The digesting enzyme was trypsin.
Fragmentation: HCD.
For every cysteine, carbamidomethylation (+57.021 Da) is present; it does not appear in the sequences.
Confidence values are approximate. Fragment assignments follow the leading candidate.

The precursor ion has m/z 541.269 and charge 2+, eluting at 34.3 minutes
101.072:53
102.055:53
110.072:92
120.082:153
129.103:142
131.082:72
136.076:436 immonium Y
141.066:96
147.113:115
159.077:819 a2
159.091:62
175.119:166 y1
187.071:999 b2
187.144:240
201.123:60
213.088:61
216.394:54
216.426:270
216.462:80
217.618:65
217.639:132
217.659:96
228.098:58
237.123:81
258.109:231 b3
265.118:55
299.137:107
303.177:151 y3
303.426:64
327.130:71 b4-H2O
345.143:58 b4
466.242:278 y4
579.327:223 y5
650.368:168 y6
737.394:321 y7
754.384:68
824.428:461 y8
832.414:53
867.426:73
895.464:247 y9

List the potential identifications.
DAASSAIYGAR
Confidence: 99%
Close rivals: -